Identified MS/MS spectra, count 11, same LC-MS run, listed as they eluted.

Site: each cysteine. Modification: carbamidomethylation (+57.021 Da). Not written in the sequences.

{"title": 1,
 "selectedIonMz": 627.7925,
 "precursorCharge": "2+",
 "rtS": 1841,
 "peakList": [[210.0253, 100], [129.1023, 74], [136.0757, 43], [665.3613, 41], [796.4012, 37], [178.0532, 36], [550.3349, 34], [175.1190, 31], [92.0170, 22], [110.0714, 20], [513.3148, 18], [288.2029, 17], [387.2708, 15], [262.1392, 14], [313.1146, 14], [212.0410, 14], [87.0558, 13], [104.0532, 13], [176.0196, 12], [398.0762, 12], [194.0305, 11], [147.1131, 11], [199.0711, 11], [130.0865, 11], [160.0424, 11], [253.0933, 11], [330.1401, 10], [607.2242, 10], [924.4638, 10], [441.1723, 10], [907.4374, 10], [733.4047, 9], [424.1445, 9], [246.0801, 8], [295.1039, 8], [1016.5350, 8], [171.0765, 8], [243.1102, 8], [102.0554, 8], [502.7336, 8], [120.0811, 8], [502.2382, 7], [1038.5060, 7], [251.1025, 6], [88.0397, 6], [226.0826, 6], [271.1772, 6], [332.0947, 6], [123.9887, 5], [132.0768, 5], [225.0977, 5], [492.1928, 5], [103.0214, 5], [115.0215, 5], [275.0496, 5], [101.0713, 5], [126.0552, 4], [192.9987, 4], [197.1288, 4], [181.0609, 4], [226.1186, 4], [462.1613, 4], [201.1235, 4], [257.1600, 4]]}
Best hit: ESNQMDYVIR
Conf.: 99%
Lower-ranked matches: none
Annotation: 175.12 is y1; 288.20 is y2; 387.27 is y3; 550.33 is y4; 665.36 is y5; 796.40 is y6; 924.46 is y7; 1038.51 is y8; 271.18 is y2-NH3; 907.44 is y7-NH3; 199.07 is b2-H2O; 313.11 is b3-H2O; 441.17 is b4-H2O; 102.06 is a1; 330.14 is int(SNQ); 87.06 is imm(N); 88.04 is imm(D); 101.07 is imm(Q); 104.05 is imm(M); 136.08 is imm(Y)

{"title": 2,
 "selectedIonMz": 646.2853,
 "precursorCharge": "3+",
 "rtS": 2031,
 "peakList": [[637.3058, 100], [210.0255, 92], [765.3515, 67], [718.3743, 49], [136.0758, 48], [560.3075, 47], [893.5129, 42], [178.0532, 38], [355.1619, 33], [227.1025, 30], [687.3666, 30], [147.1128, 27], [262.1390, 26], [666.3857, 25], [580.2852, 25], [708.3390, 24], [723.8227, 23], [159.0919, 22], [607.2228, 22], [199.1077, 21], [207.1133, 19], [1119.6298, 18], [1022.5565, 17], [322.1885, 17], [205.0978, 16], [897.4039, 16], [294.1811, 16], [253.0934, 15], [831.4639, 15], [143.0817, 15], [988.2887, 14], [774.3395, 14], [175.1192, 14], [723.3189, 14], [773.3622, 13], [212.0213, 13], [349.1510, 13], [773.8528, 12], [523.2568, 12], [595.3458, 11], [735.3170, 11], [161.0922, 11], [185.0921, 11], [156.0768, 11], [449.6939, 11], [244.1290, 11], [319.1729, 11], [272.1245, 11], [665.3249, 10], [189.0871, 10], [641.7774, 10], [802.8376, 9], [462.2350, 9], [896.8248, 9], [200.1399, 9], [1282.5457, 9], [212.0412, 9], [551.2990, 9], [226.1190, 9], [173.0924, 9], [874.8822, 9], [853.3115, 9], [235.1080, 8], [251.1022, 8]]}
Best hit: STTTTYYDHSNDAWFK
Conf.: 90%
Lower-ranked matches: none
Annotation: 147.11 is y1; 294.18 is y2; 551.30 is y4; 1282.55 is y10; 641.78 is y10 2+; 874.88 is y14 2+; 189.09 is b2; 272.12 is b3-H2O; 161.09 is a2; 262.14 is a3; 136.08 is imm(Y); 159.09 is imm(W)
Probable co-eluting peptide: ATPEQVAAYTLK, 2+, precursor 646.35. Ions: 173.09 is b2; 595.35 is y5; 666.39 is y6; 893.51 is y8; 1022.56 is y9

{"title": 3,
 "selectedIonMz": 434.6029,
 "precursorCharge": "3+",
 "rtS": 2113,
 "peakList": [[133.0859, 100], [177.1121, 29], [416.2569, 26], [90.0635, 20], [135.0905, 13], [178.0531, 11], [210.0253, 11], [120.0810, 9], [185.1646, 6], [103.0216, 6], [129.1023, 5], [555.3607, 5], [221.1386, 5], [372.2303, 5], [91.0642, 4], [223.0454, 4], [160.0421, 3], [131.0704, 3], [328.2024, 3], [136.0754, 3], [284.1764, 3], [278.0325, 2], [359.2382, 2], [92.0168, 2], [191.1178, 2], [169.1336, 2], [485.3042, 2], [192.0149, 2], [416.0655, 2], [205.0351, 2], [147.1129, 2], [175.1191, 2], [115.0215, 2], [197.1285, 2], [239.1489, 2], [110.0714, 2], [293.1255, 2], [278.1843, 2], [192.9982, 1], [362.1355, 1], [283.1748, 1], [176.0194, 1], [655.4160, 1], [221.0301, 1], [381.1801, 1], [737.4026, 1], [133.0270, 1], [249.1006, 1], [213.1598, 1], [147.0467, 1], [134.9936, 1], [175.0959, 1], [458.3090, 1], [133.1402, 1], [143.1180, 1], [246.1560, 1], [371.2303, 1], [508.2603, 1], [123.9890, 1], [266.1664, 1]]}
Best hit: TKSFVALPVIAR
Conf.: 90%
Lower-ranked matches: none
Annotation: 175.12 is y1; 246.16 is y2; 359.24 is y3; 458.31 is y4; 555.36 is y5; 278.18 is y5 2+; 120.08 is imm(F)

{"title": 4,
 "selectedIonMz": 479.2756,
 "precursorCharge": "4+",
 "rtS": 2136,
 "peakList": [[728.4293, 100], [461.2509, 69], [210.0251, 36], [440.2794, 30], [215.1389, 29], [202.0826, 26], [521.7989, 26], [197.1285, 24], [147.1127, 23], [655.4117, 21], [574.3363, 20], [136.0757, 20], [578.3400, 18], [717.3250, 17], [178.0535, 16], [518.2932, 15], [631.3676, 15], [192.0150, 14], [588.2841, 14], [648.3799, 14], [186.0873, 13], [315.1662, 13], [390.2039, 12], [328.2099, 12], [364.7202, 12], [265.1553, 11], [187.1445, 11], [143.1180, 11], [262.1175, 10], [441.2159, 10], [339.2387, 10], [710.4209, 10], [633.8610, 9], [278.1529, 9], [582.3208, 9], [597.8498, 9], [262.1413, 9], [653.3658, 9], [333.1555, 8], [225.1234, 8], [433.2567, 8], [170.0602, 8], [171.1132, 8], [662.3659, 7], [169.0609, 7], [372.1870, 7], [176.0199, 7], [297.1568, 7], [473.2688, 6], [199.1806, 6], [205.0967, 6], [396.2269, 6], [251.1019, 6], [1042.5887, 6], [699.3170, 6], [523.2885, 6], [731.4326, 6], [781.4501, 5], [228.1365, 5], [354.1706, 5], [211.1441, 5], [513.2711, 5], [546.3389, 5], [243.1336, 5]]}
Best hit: KGFGALGQLSNIPLKQDK
Conf.: 99%
Lower-ranked matches: none
Annotation: 147.11 is y1; 262.14 is y2; 390.20 is y3; 518.29 is y4; 728.43 is y6; 364.72 is y6 2+; 1042.59 is y9; 521.80 is y9 2+; 578.34 is y10 2+; 396.23 is y15 4+; 461.25 is b5; 574.34 is b6; 372.19 is y3-H2O; 710.42 is y6-H2O; 633.86 is y11-NH3 2+; 662.37 is y12-NH3 2+; 433.26 is a5; 546.34 is a6; 262.12 is int(GFG); 297.16 is int(LSN-H2O); 315.17 is int(LSN); 333.16 is int(GFGA); 339.24 is int(PLK); 582.32 is int(PLKQD)

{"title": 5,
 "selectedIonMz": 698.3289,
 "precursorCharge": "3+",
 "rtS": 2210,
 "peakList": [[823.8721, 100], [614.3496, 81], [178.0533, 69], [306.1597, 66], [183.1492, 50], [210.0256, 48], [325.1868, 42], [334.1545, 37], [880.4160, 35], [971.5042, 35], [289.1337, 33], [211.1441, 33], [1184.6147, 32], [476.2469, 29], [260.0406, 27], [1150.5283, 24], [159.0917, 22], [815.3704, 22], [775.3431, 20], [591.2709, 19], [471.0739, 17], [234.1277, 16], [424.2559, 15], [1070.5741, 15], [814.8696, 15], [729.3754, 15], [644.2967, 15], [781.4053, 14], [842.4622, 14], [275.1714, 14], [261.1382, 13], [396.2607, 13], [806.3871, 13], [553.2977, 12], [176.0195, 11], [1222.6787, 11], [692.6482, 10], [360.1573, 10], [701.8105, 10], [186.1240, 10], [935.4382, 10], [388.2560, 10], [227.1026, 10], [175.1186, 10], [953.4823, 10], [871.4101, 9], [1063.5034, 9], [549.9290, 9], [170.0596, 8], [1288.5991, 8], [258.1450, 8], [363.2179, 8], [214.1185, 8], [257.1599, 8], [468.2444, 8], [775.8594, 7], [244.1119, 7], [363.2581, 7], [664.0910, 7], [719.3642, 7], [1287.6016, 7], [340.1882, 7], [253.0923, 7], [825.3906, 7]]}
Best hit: WFLPFDHSQESKDATER
Conf.: 99%
Lower-ranked matches: none
Annotation: 175.12 is y1; 476.25 is y4; 591.27 is y5; 719.36 is y6; 935.44 is y8; 1063.50 is y9; 1150.53 is y10; 701.81 is y12 2+; 775.34 is y13 2+; 823.87 is y14 2+; 880.42 is y15 2+; 334.15 is b2; 806.39 is b6; 644.30 is b10 2+; 814.87 is y14-H2O 2+; 815.37 is y14-NH3 2+; 871.41 is y15-H2O 2+; 306.16 is a2; 692.65 is parent-NH3 3+; 360.16 is int(PFD); 159.09 is imm(W)

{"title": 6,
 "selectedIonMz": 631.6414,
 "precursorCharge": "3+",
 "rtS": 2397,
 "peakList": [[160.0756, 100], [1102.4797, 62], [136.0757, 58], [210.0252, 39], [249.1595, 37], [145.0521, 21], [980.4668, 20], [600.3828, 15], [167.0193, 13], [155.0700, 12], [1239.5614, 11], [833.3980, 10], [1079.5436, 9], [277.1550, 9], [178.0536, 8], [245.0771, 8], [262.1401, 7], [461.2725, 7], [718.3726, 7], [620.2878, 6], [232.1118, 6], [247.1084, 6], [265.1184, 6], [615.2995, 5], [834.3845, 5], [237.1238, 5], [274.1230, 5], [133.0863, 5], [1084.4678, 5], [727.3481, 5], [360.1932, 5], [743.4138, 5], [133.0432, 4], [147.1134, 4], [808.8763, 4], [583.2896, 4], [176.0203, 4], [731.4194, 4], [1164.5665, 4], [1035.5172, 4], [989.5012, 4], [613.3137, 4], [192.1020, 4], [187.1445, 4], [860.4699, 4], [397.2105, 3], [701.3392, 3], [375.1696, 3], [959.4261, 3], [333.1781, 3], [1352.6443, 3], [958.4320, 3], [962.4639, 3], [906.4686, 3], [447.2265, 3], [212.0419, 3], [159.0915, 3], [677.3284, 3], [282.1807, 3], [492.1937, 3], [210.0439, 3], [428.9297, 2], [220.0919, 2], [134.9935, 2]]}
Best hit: YLYTLCVFDQEKADK
Conf.: 99%
Lower-ranked matches: none
Annotation: 147.11 is y1; 262.14 is y2; 333.18 is y3; 461.27 is y4; 718.37 is y6; 833.40 is y7; 980.47 is y8; 1079.54 is y9; 1239.56 is y10; 620.29 is y10 2+; 1352.64 is y11; 727.35 is y12 2+; 808.88 is y13 2+; 277.16 is b2; 701.34 is y6-NH3; 962.46 is y8-H2O; 249.16 is a2; 375.17 is int(TLC); 133.04 is imm(C(cam)); 136.08 is imm(Y)

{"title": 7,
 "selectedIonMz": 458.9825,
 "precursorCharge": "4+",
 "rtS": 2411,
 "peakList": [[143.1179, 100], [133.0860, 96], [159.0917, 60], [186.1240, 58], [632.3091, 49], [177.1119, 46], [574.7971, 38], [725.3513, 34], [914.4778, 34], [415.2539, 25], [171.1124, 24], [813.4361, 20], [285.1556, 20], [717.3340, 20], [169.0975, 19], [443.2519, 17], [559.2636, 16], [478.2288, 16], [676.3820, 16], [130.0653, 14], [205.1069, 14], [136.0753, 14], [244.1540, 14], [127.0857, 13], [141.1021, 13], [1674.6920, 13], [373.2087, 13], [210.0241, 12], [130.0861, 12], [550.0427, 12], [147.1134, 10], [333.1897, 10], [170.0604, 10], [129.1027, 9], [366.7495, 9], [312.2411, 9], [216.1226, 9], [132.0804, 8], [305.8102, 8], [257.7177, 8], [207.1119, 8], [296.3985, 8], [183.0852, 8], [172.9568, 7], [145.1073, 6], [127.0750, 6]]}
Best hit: GLNVWDSFTHRFPEK
Conf.: 99%
Lower-ranked matches: none
Annotation: 147.11 is y1; 373.21 is y3; 676.38 is y5; 813.44 is y6; 914.48 is y7; 574.80 is y9 2+; 632.31 is y10 2+; 725.35 is y11 2+; 171.11 is b2; 285.16 is b3; 129.10 is y1-H2O; 130.09 is y1-NH3; 143.12 is a2; 159.09 is imm(W)

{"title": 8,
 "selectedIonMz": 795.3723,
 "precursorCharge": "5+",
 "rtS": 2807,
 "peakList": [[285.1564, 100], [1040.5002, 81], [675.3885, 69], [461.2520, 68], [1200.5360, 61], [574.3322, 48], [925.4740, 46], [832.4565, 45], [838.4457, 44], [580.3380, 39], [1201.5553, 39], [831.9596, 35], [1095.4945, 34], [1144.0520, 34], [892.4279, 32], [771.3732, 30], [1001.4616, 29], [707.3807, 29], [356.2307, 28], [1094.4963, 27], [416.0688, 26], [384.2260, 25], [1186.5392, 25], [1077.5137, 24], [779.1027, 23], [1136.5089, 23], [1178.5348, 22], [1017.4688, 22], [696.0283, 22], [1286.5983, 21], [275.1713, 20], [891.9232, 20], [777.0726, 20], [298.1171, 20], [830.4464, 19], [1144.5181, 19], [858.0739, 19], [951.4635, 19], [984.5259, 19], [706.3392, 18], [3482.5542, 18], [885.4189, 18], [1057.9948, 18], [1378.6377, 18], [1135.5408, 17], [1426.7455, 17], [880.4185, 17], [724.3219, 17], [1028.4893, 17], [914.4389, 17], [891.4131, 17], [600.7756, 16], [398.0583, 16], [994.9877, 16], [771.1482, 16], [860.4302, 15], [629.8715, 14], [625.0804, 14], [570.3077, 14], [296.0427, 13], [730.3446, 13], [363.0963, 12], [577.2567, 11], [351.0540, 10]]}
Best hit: GLNVWDSFTHRFPEKGGADLGNGDTTCDSYTLWQK
Conf.: 90%
Lower-ranked matches: none
Annotation: 275.17 is y2; 461.25 is y3; 574.33 is y4; 675.39 is y5; 838.45 is y6; 925.47 is y7; 1040.50 is y8; 1200.54 is y9; 600.78 is y9 2+; 285.16 is b3; 384.23 is b4; 570.31 is b5; 1057.99 is b19 2+; 891.41 is b25 3+; 1378.64 is b26-NH3 2+; 356.23 is a4; 363.10 is int(CDS)

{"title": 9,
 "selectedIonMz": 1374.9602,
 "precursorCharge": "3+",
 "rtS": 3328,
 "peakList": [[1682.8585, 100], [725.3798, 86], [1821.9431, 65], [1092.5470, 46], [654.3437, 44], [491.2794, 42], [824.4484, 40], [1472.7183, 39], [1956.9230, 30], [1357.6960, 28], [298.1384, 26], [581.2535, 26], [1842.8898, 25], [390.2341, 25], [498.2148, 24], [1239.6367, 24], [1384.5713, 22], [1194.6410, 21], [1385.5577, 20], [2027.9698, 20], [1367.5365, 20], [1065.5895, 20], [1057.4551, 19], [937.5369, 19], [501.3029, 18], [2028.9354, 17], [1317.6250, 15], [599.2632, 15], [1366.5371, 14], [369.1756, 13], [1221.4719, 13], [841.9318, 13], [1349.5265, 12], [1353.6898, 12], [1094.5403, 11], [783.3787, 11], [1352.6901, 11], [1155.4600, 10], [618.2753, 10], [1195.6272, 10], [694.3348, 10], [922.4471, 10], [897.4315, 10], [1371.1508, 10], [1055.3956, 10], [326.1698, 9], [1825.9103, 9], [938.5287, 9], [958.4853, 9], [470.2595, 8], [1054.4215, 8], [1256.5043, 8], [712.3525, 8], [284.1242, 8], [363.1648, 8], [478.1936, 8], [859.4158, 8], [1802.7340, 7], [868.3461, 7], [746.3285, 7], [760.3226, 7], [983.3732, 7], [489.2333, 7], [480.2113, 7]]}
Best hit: YAQDFNEDATTQPAEAETLANCPIDYEQLVAYTGSVK
Conf.: 99%
Lower-ranked matches: none
Annotation: 390.23 is y4; 491.28 is y5; 654.34 is y6; 725.38 is y7; 824.45 is y8; 937.54 is y9; 1065.59 is y10; 1194.64 is y11; 1357.70 is y12; 1472.72 is y13; 1682.86 is y15; 841.93 is y15 2+; 1842.89 is y16; 1956.92 is y17; 2027.97 is y18; 363.16 is b3; 478.19 is b4; 868.35 is b7; 983.37 is b8; 1155.46 is b10; 1256.50 is b11; 1384.57 is b12; 1366.54 is b12-H2O; 1367.54 is b12-NH3; 298.14 is int(PAE); 326.17 is int(PID); 369.18 is int(PAEA); 470.26 is int(EQLV); 489.23 is int(PIDY); 498.21 is int(PAEAE); 599.26 is int(PAEAET); 618.28 is int(PIDYE); 746.33 is int(PIDYEQ)

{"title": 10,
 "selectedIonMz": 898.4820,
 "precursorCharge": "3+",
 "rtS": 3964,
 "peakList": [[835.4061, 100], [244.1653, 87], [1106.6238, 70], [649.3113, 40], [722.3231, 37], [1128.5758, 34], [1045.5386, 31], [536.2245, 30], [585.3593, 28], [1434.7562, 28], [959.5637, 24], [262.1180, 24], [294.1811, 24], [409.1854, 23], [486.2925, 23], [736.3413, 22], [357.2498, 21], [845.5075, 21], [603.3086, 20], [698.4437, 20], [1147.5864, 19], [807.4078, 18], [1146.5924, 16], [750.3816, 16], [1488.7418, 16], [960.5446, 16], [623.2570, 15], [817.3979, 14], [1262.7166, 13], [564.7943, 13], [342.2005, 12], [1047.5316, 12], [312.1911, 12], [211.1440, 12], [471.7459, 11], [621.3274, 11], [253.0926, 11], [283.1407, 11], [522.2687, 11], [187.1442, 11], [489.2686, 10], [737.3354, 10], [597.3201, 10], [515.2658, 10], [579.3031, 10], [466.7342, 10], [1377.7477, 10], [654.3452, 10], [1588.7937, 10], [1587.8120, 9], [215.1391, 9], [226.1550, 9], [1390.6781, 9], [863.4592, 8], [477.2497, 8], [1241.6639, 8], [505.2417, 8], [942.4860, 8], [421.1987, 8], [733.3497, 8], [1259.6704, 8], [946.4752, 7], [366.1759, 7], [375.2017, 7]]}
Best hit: VSPWHDIPLTLGDGVFNFIVEIPK
Conf.: 99%
Lower-ranked matches: none
Annotation: 244.17 is y2; 357.25 is y3; 486.29 is y4; 585.36 is y5; 698.44 is y6; 845.51 is y7; 959.56 is y8; 1106.62 is y9; 1262.72 is y11; 1377.75 is y12; 1434.76 is y13; 722.32 is b6; 835.41 is b7; 466.73 is b8 2+; 1045.54 is b9; 1146.59 is b10; 1259.67 is b11; 1488.74 is b14; 1587.81 is b15; 226.16 is y2-H2O; 817.40 is b7-H2O; 1128.58 is b10-H2O; 564.79 is b10-H2O 2+; 1241.66 is b11-H2O; 621.33 is b11-H2O 2+; 807.41 is a7; 187.14 is int(LT-CO); 211.14 is int(IP); 215.14 is int(LT); 253.09 is int(HD); 262.12 is int(FN); 294.18 is int(PLT-H2O); 312.19 is int(PLT); 342.20 is int(IVE); 366.18 is int(HDI); 375.20 is int(NFI); 409.19 is int(FNF); 421.20 is int(PWH); 489.27 is int(FIVE); 522.27 is int(FNFI); 536.22 is int(PWHD); 597.32 is int(PLTLGD); 649.31 is int(PWHDI); 1147.59 is b10 isotope

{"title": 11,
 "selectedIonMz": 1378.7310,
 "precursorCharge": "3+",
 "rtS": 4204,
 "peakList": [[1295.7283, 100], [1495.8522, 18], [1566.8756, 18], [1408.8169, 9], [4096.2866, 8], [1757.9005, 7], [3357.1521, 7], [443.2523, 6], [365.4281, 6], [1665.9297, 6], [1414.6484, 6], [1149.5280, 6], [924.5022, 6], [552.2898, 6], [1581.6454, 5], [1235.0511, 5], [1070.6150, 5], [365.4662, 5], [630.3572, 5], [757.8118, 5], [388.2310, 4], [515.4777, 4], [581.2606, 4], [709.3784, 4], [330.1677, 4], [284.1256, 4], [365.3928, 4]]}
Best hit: LSELLGIEVTKADDCIGPEVESLVASLPEGGVLLLENVR
Conf.: 90%
Lower-ranked matches: none
Annotation: 388.23 is y3; 630.36 is y5; 1295.73 is y12; 1408.82 is y13; 1495.85 is y14; 1566.88 is y15; 1665.93 is y16; 330.17 is b3; 443.25 is b4; 1757.90 is b16; 284.13 is int(GPE)

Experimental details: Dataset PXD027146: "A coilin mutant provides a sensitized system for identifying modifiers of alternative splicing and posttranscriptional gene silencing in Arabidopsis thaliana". Source species: Arabidopsis thaliana. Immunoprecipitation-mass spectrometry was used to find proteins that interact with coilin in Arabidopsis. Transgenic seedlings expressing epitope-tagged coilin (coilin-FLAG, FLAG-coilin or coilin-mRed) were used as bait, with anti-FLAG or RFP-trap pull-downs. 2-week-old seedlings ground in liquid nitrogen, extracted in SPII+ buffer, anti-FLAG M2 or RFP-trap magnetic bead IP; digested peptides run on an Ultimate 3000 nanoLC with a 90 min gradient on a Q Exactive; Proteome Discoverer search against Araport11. Proteolytic enzyme: trypsin. The instrument was Q Exactive, and the fragmentation method was HCD.